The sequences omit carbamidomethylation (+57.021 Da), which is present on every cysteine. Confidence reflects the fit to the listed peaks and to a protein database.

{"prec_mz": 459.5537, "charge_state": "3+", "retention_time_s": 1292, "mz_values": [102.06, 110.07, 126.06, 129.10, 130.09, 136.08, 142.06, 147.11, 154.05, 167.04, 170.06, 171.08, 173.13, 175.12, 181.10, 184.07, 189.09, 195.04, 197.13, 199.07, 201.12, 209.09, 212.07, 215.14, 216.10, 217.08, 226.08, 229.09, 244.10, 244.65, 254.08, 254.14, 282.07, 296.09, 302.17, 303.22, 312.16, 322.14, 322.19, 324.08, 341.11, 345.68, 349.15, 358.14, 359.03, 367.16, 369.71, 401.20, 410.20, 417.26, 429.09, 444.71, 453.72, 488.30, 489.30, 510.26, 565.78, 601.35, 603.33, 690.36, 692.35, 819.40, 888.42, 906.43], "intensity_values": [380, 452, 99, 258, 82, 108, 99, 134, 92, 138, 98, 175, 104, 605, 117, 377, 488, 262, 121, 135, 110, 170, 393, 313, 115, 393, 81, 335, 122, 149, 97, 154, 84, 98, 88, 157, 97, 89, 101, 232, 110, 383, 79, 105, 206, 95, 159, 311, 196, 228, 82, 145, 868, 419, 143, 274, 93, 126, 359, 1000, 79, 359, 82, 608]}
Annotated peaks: 175.12 (y1 +R); 303.22 (y2 +K); 417.26 (y3 +N); 488.30 (y4 +A); 244.65 (y4++); 603.33 (y5 +D); 302.17 (y5++); 690.36 (y6 +S); 345.68 (y6++); 819.40 (y7 +E); 410.20 (y7++); 906.43 (y8 +S); 453.72 (y8++); 510.26 (y9++ +L); 229.09 (b2 +NN); 358.14 (b3 +E); 401.20 (y7-H2O++); 888.42 (y8-H2O); 444.71 (y8-H2O++); 565.78 (y10-H2O++); 212.07 (b2-NH3); 341.11 (b3-NH3); 173.13 (internal LS-CO); 189.09 (internal SE-CO); 199.07 (internal SE-H2O); 201.12 (internal LS); 216.10 (internal NE-CO); 217.08 (internal SE); 226.08 (internal NE-H2O); 244.10 (internal NE); 102.06 (imm(E))
Putative peptide: NNELSESDANKR
Match probability: 99%
Formula: C53H89N19O24 | Calculated mass: 1375.6328 Da | Bonds covered: 10 of 11 | Species: Candida albicans | Observed mass: 1375.639 Da | Order not shown by the fragments: none

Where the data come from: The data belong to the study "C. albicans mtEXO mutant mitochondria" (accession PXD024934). Sample source (organism): Candida albicans. Sample conditions: material: isolated mitochondria; extract: FASP trypsin digest. Digested with trypsin. Peptides were fragmented with HCD and the spectra were recorded on LTQ Orbitrap Elite.